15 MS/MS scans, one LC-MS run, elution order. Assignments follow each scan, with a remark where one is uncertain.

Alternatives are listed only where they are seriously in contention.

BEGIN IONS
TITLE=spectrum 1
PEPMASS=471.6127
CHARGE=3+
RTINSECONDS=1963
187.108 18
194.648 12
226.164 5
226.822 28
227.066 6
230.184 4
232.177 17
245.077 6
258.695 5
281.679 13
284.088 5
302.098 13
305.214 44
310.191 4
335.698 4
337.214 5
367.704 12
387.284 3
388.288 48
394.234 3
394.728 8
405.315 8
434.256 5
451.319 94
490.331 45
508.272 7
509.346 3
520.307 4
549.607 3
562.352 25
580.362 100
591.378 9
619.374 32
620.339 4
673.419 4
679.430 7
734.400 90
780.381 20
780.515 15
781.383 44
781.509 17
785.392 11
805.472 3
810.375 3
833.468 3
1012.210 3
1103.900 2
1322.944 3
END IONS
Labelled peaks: 226.164 is y1++, 227.066 is int. ED-H2O, 245.077 is int. ED, 281.679 is y2-H2O++, 284.088 is int. GED-H2O, 302.098 is int. GED, 305.214 is tag ion, 310.191 is b3++, 367.704 is b4++, 405.315 is a1, 451.319 is y1, 490.331 is b2, 562.352 is y2-H2O, 580.362 is y2, 591.378 is a3, 619.374 is b3, 679.430 is y3, 734.400 is b4, 805.472 is a5, 833.468 is b5
Sequences that fit:
1) K[TMTpro]GEDVEK[TMTpro] | 0.70
2) anything else | 0.30

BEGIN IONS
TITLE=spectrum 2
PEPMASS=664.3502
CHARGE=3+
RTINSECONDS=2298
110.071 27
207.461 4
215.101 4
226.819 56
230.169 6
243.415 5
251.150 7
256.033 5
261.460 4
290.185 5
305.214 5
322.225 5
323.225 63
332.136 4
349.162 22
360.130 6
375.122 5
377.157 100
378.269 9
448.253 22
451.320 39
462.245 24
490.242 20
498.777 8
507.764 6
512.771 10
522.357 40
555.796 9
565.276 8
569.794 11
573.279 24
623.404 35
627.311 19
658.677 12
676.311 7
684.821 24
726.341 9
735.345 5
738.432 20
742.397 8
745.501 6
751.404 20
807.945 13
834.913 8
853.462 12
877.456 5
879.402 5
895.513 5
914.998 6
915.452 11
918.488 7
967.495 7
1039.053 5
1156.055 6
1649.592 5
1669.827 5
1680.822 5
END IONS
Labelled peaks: 110.071 is imm H, 305.214 is tag ion, 448.253 is b5++, 451.320 is y1, 512.771 is b6++, 522.357 is y2, 569.794 is b7++, 623.404 is y3, 627.311 is b8++, 658.677 is p-NH3+++, 676.311 is b9-NH3++, 684.821 is b9++, 726.341 is b10-H2O++, 735.345 is b10++, 738.432 is y4, 853.462 is y5, 967.495 is y6
Sequences that fit:
1) [TMTpro]-Q[Ammonia-loss]QHLTENDDTAK[TMTpro] | 0.35
2) [TMTpro]-QQ[Ammonia-loss]HLTENDDTAK[TMTpro] | 0.35
3) anything else | 0.30
Too few site-determining ions to place the modification firmly.

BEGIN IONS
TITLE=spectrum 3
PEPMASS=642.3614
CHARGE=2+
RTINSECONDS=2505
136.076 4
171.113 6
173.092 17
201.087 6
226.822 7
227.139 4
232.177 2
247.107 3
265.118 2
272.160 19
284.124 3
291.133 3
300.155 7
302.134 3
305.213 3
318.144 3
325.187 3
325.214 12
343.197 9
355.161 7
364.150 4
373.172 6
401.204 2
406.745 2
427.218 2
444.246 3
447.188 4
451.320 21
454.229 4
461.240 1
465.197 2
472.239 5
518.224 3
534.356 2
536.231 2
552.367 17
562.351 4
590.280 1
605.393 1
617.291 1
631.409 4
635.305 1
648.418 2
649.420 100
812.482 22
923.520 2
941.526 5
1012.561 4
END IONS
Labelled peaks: 136.076 is imm Y, 171.113 is int. AV, 173.092 is b2, 201.087 is int. AE, 272.160 is b3, 300.155 is int. VAE, 305.213 is tag ion, 325.187 is b4-H2O, 343.197 is b4, 364.150 is int. AEY, 406.745 is y4++, 444.246 is a5, 451.320 is y1, 454.229 is b5-H2O, 472.239 is b5, 534.356 is y2-H2O, 552.367 is y2, 617.291 is b6-H2O, 631.409 is y3-H2O, 635.305 is b6, 649.420 is y3, 812.482 is y4, 923.520 is y5-H2O, 941.526 is y5, 1012.561 is y6
Sequences that fit:
1) TAVAEYPTK[TMTpro] | 0.99
Precursor error: -0.9 ppm | Bonds covered: 7 of 8 | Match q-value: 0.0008 | Stretches of unproven order: T1-A2

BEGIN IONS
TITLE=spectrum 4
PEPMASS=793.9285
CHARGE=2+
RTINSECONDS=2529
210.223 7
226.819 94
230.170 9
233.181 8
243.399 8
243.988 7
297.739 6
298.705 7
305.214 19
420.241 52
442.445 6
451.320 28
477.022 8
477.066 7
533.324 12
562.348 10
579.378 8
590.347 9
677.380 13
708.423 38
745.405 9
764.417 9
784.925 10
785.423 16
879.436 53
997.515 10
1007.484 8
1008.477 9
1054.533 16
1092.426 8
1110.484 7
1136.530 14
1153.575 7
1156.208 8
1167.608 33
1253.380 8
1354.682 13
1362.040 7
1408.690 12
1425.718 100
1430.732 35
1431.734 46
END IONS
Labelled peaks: 305.214 is tag ion, 420.241 is b1, 451.320 is y1, 533.324 is b2, 562.348 is a3, 579.378 is y2, 590.347 is b3, 677.380 is b4, 708.423 is y3, 764.417 is b5, 784.925 is p-H2O++, 785.423 is p-NH3++, 879.436 is b6, 997.515 is y6, 1008.477 is b7, 1054.533 is y7, 1136.530 is b8, 1167.608 is y8
Sequences that fit:
1) [TMTpro]-DLGSSDQ[Deamidated]QK[TMTpro] | 0.99
Precursor error: -1.3 ppm | Bonds covered: 8 of 8 | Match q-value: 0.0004 | Species: Bdellovibrio bacteriovorus | Stretches of unproven order: none

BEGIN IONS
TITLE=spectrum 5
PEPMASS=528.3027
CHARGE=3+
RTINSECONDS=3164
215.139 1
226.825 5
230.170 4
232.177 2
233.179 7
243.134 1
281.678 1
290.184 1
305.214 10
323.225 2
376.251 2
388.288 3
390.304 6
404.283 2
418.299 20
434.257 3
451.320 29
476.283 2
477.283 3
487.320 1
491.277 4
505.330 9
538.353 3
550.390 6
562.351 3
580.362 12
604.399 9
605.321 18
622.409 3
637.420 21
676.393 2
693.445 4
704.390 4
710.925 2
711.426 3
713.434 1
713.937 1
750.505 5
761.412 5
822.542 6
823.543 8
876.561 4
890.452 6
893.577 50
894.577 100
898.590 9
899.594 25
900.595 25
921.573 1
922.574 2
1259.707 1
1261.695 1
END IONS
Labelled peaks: 281.678 is y2-H2O++, 305.214 is tag ion, 376.251 is b1, 451.320 is y1, 491.277 is b2, 562.351 is y2-H2O, 580.362 is y2, 605.321 is b3, 676.393 is a4, 693.445 is y3, 704.390 is b4, 761.412 is b5, 890.452 is b6
Sequences that fit:
1) [TMTpro]-AN[Deamidated]NVGELEK[TMTpro] | 0.95
Precursor error: +0.2 ppm | Bonds covered: 8 of 8 | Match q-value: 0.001 | Stretches of unproven order: none

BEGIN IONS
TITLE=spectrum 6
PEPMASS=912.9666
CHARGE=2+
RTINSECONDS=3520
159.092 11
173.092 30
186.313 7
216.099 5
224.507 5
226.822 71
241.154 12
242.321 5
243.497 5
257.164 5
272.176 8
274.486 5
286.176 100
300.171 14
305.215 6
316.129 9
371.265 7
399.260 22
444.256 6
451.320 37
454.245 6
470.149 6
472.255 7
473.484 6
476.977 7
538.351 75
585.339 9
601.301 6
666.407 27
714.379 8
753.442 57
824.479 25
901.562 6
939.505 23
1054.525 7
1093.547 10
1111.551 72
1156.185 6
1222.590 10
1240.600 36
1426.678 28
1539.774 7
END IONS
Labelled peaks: 159.092 is imm W, 173.092 is b2, 216.099 is int. SQ, 272.176 is int. IW-CO, 286.176 is b3, 300.171 is int. IW, 305.215 is tag ion, 316.129 is int. WE, 371.265 is a4, 399.260 is b4, 451.320 is y1, 538.351 is y2, 585.339 is b5, 666.407 is y3, 714.379 is b6, 753.442 is y4, 824.479 is y5, 939.505 is y6, 1054.525 is y7, 1093.547 is y8-H2O, 1111.551 is y8, 1222.590 is y9-H2O, 1240.600 is y9, 1426.678 is y10, 1539.774 is y11
Sequences that fit:
1) TAIIWEGDDASQSK[TMTpro] | 0.99
Precursor error: -2.2 ppm | Bonds covered: 12 of 13 | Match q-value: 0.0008 | Stretches of unproven order: T1-A2

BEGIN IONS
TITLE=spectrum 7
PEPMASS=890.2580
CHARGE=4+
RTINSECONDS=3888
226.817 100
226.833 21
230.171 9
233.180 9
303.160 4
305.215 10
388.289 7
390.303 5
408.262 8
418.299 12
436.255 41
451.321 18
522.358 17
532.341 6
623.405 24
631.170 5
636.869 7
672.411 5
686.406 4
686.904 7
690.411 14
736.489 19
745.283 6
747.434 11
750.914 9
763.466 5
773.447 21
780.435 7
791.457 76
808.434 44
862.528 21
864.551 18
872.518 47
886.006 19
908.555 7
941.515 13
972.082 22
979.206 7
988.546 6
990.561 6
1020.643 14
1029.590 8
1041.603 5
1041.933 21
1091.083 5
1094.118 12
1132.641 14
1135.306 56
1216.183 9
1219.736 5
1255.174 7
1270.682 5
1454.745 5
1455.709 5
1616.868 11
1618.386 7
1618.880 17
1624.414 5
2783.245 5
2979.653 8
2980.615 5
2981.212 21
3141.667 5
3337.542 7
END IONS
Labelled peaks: 305.215 is tag ion, 408.262 is a1, 436.255 is b1, 451.321 is y1, 522.358 is y2, 623.405 is y3, 636.869 is b6++, 686.406 is b7++, 736.489 is y4, 750.914 is b8++, 780.435 is b13+++, 808.434 is b9++, 864.551 is y5, 886.006 is p-NH3++++, 941.515 is b18+++, 972.082 is y13++, 979.206 is b19+++, 1020.643 is y7, 1029.590 is y14++, 1041.603 is y21+++, 1094.118 is y15++, 1219.736 is y9
Sequences that fit:
1) [TMTpro]-MPYK[TMTpro]GSVEN[Deamidated]GAYK[TMTpro]AQGVQLTAK[TMTpro] | 0.99
Precursor error: -1.1 ppm | Bonds covered: 12 of 21 | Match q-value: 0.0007 | Stretches of unproven order: P2-S6, G10-K13, A14-Q15, G16-V17

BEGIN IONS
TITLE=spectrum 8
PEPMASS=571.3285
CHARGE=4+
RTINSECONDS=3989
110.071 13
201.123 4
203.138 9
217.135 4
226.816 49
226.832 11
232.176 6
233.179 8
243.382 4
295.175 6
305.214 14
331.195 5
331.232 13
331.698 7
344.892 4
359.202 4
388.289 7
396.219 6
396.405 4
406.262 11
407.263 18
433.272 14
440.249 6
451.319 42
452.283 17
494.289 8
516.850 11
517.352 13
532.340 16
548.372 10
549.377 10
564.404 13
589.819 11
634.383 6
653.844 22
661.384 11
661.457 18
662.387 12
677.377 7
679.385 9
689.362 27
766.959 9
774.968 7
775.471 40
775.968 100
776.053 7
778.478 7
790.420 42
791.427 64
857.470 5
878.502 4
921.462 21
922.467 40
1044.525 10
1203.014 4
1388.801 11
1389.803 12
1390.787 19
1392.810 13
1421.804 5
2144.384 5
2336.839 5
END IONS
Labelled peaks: 110.071 is imm H, 305.214 is tag ion, 331.232 is y3++, 451.319 is y1, 564.404 is y2, 589.819 is b7++, 634.383 is b3, 653.844 is b8++, 661.457 is y3, 689.362 is b9++, 878.502 is b5
Sequences that fit:
1) SNK[TMTpro]PFHYQAPFPLK[TMTpro] | 0.99
Precursor error: -0.9 ppm | Bonds covered: 8 of 13 | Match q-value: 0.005 | Stretches of unproven order: S1-K3, P4-F5, H6-Y7, P10-F11

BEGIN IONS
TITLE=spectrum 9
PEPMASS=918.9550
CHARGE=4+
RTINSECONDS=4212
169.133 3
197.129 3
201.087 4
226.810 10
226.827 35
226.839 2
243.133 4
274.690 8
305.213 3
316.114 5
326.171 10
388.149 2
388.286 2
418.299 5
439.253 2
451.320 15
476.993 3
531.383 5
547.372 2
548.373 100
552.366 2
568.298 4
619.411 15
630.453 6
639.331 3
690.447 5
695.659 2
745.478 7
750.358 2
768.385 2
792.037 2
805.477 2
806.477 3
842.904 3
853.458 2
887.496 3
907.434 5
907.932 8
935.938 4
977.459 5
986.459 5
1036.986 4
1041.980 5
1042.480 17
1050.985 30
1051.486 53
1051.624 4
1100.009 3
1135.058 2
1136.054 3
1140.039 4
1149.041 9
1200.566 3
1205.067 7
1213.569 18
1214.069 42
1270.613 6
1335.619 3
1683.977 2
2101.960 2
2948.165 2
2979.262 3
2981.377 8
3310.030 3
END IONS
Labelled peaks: 169.133 is int. PV-CO, 197.129 is int. PV, 201.087 is int. EA, 243.133 is int. EI, 274.690 is y2++, 305.213 is tag ion, 316.114 is int. AED, 326.171 is int. EPV, 388.149 is int. DTNG, 418.299 is b1, 439.253 is int. PVEI, 451.320 is y1, 531.383 is b2, 548.373 is y2, 568.298 is int. PVEIE, 619.411 is y3, 630.453 is b3, 639.331 is int. PVEIEA, 690.447 is y4, 745.478 is b4, 805.477 is y5, 842.904 is b13++, 907.434 is b14++, 907.932 is b14++ iso1, 935.938 is b15++, 977.459 is b16-H2O++, 986.459 is b16++, 1041.980 is b17-H2O++, 1042.480 is b17-NH3++, 1050.985 is b17++, 1051.486 is b17++ iso1, 1140.039 is b19-H2O++, 1149.041 is b19++, 1213.569 is b20++, 1214.069 is y20++
Sequences that fit:
1) [TMTpro]-LLVDTNGNN[Deamidated]GEDHEGTEPVEIEAEDAAPK[TMTpro] | 0.60
2) [TMTpro]-LLVDTN[Deamidated]GNNGEDHEGTEPVEIEAEDAAPK[TMTpro] | 0.30
3) [TMTpro]-LLVDTNGN[Deamidated]NGEDHEGTEPVEIEAEDAAPK[TMTpro] | 0.05
Too few site-determining ions to place the modification firmly.
Species: Bdellovibrio bacteriovorus

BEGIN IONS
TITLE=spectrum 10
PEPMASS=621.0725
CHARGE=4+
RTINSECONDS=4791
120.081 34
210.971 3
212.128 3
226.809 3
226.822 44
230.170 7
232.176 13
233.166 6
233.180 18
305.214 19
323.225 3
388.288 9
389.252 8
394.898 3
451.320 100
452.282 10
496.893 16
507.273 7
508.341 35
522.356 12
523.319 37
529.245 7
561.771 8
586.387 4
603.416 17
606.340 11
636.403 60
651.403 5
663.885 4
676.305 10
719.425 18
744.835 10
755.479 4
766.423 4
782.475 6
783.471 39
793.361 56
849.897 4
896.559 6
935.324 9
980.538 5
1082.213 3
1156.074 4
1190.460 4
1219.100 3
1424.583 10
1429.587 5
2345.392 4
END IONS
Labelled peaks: 120.081 is imm F, 305.214 is tag ion, 451.320 is y1, 452.282 is b1, 496.893 is y10+++, 522.356 is y2, 523.319 is b2, 529.245 is y11+++, 561.771 is y7++, 636.403 is b3, 651.403 is y3, 676.305 is y9++, 744.835 is y10++, 755.479 is a4, 783.471 is b4, 793.361 is y11++, 849.897 is y12++, 896.559 is b5
Sequences that fit:
1) [TMTpro]-FAIFIPHNDNGYDEAK[TMTpro] plus a sodium ion in place of a proton (+21.982 Da), site not determined | 0.90
Species: Bdellovibrio bacteriovorus

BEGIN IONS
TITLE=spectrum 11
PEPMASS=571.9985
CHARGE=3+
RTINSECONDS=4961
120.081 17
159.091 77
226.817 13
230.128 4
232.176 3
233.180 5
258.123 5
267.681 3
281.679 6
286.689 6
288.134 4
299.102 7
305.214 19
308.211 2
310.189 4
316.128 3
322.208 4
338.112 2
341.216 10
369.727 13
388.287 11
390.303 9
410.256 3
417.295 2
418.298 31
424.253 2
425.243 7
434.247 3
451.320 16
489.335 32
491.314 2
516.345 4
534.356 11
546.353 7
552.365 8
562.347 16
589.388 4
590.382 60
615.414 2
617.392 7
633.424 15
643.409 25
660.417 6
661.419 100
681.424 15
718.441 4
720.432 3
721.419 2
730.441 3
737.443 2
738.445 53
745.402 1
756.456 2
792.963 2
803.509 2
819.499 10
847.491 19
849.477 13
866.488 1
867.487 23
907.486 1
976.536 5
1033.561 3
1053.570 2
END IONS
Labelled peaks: 120.081 is imm F, 159.091 is imm W, 230.128 is int. AW-CO, 258.123 is int. AW, 267.681 is y2++, 288.134 is int. GFT[Dehydrated], 305.214 is tag ion, 316.128 is int. WE, 341.216 is y3++, 369.727 is y4++, 390.303 is a1, 418.298 is b1, 425.243 is y5-H2O++, 434.247 is y5++, 451.320 is y1, 489.335 is b2, 516.345 is y2-H2O, 534.356 is y2, 590.382 is b3, 633.424 is a4, 643.409 is b4-H2O, 661.419 is b4, 681.424 is y3, 720.432 is y4-H2O, 721.419 is y4-NH3, 738.445 is y4, 819.499 is a5, 847.491 is b5, 849.477 is y5-H2O, 867.487 is y5, 976.536 is b6, 1033.561 is b7, 1053.570 is y6
Sequences that fit:
1) [TMTpro]-LATAWEGFT[Dehydrated]K[TMTpro] | 0.90
Precursor error: -0.6 ppm | Bonds covered: 9 of 9 | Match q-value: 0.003 | Stretches of unproven order: none

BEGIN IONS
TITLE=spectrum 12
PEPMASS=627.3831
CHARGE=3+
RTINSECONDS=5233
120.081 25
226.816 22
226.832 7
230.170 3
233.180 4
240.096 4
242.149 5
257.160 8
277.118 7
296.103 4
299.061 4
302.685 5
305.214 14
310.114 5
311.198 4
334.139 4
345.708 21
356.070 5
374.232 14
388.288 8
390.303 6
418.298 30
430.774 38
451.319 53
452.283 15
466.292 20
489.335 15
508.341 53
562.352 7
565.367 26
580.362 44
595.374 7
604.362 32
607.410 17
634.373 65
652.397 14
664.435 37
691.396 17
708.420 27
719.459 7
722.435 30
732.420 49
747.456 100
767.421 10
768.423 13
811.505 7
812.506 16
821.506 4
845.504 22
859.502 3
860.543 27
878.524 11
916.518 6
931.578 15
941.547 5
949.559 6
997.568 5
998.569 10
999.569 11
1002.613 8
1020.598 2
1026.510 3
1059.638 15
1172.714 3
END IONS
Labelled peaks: 242.149 is int. AGL, 305.214 is tag ion, 390.303 is a1, 418.298 is b1, 451.319 is y1, 562.352 is y2-H2O, 580.362 is y2, 634.373 is b3, 691.396 is y3-NH3, 708.420 is y3, 719.459 is a4, 747.456 is b4, 821.506 is y4, 860.543 is b5, 878.524 is y5, 931.578 is b6, 949.559 is y6, 1002.613 is b7, 1020.598 is y7, 1059.638 is b8, 1172.714 is b9
Sequences that fit:
1) [TMTpro]-LTDILAAGLQQ[Deamidated]K[TMTpro] | 0.99
Precursor error: -0.0 ppm | Bonds covered: 10 of 11 | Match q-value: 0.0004 | Stretches of unproven order: T2-D3

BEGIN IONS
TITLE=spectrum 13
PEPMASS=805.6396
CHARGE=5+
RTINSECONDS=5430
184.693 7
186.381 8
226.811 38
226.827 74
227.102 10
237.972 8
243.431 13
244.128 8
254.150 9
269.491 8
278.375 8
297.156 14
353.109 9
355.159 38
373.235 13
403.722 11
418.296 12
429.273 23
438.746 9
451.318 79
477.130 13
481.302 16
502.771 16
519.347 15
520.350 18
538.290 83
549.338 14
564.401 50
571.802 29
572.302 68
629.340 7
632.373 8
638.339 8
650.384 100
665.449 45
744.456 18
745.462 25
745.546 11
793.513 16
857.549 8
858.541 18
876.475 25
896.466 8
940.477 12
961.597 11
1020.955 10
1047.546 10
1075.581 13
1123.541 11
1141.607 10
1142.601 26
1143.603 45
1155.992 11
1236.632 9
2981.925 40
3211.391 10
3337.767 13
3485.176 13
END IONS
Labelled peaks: 297.156 is int. PAQ, 355.159 is int. PEQ, 418.296 is b1, 451.318 is y1, 481.302 is y6++, 549.338 is b2, 564.401 is y2, 632.373 is b3-H2O, 650.384 is b3, 665.449 is y3, 793.513 is y4, 876.475 is b5, 961.597 is y6, 1075.581 is b7
Sequences that fit:
1) [TMTpro]-IMTPEQALAAGVDYM[Oxidation]VIGRPVTQSVDPAQTLK[TMTpro] | 0.65
2) [TMTpro]-IMTPEQALSAGVDYMVIGRPVTQSVDPAQTLK[TMTpro] | 0.25
The fragments do not clearly separate these candidates.

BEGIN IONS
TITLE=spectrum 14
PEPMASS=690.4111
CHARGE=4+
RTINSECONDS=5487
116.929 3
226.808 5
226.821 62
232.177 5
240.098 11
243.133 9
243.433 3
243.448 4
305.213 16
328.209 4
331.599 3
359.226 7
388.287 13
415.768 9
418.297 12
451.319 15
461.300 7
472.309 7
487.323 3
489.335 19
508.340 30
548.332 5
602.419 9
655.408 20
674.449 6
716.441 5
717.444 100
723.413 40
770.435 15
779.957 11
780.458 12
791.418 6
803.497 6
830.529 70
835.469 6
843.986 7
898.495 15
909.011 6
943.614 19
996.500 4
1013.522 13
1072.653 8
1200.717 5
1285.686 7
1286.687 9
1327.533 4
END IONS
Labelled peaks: 243.133 is int. LE, 305.213 is tag ion, 328.209 is y3++, 418.297 is b1, 451.319 is y1, 489.335 is b2, 508.340 is y2, 548.332 is int. K[TMTpro]N[Deamidated], 602.419 is b3, 655.408 is y3, 674.449 is int. QIK[TMTpro], 717.444 is b4, 723.413 is y8++, 770.435 is y4, 779.957 is y9++, 780.458 is y9++ iso1, 803.497 is int. EQIK[TMTpro], 830.529 is b5, 835.469 is y10-NH3++, 843.986 is y10++, 898.495 is y6, 943.614 is b6, 996.500 is y7-NH3, 1013.522 is y7, 1072.653 is b7, 1200.717 is b8
Sequences that fit:
1) [TMTpro]-LALDLLEQIK[TMTpro]N[Deamidated]GADFGK[TMTpro] | 0.99
Precursor error: +2.0 ppm | Bonds covered: 15 of 16 | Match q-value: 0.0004 | Stretches of unproven order: G12-A13

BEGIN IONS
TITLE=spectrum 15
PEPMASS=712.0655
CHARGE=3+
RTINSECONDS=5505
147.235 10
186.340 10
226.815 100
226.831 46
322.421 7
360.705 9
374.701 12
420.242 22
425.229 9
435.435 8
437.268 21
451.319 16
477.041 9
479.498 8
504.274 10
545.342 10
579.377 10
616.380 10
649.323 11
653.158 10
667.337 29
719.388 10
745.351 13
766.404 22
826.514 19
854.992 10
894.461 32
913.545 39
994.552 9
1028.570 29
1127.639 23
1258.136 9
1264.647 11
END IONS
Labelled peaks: 420.242 is b1, 545.342 is y5, 616.380 is y6, 649.323 is b3-H2O, 667.337 is b3, 766.404 is b4, 826.514 is y8, 894.461 is b5, 913.545 is y9, 1028.570 is y10, 1127.639 is y11
Sequences that fit:
1) [TMTpro]-DW[Trp->Kynurenin]GVQIVDSPLAGLLSR | 0.90
Precursor error: -0.4 ppm | Bonds covered: 10 of 16 | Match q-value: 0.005 | Species: Bdellovibrio bacteriovorus | Stretches of unproven order: W2-G3, P10-L11, G13-R17

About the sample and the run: The proteins had been digested by trypsin. The spectra were recorded on Orbitrap Fusion Lumos.